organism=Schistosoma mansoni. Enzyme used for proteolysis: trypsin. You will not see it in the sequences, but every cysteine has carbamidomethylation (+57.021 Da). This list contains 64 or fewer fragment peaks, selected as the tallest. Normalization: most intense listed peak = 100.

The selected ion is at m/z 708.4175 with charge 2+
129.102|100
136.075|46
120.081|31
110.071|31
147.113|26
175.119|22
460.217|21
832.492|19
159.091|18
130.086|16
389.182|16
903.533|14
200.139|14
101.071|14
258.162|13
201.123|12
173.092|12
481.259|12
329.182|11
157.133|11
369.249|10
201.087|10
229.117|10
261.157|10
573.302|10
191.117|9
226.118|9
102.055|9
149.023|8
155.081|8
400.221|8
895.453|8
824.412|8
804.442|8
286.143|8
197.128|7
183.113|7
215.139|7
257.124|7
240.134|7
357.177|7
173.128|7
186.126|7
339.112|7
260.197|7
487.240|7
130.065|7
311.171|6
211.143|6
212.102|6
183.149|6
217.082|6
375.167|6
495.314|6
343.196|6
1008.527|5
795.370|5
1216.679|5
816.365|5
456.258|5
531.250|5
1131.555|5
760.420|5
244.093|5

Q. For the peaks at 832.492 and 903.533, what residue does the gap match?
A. Gap: 71.041 | Match: alanine (A) | Residue mass: 71.037

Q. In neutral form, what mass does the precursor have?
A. The m/z less the proton mass (1.00728), all multiplied by 2, is 1414.820 Da.

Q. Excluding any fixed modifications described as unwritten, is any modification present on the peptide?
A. No modifications to list.

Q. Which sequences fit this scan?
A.
1) AKEAIAPYQAILK (0.99)

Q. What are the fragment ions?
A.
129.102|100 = y1-H2O
136.075|46 = imm Y
120.081|31 = unknown
110.071|31 = unknown
147.113|26 = y1
175.119|22 = unknown
460.217|21 = internal APYQ
832.492|19 = y7
159.091|18 = unknown
130.086|16 = y1-NH3
389.182|16 = internal PYQ
903.533|14 = y8
200.139|14 = b2
101.071|14 = imm Q
258.162|13 = unknown
201.123|12 = unknown
173.092|12 = unknown
481.259|12 = unknown
329.182|11 = b3
157.133|11 = unknown
369.249|10 = unknown
201.087|10 = unknown
229.117|10 = unknown
261.157|10 = unknown
573.302|10 = internal PYQAI
191.117|9 = unknown
226.118|9 = unknown
102.055|9 = imm E
149.023|8 = unknown
155.081|8 = unknown
400.221|8 = b4
895.453|8 = unknown
824.412|8 = unknown
804.442|8 = unknown
286.143|8 = unknown
197.128|7 = unknown
183.113|7 = b2-NH3
215.139|7 = unknown
257.124|7 = unknown
240.134|7 = unknown
357.177|7 = unknown
173.128|7 = unknown
186.126|7 = unknown
339.112|7 = unknown
260.197|7 = y2
487.240|7 = unknown
130.065|7 = unknown
311.171|6 = b3-H2O
211.143|6 = unknown
212.102|6 = unknown
183.149|6 = unknown
217.082|6 = unknown
375.167|6 = unknown
495.314|6 = unknown
343.196|6 = unknown
1008.527|5 = unknown
795.370|5 = unknown
1216.679|5 = unknown
816.365|5 = unknown
456.258|5 = unknown
531.250|5 = unknown
1131.555|5 = unknown
760.420|5 = unknown
244.093|5 = unknown

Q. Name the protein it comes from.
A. Large ribosomal subunit protein uL13 (G4VQW2), residues 186 to 198.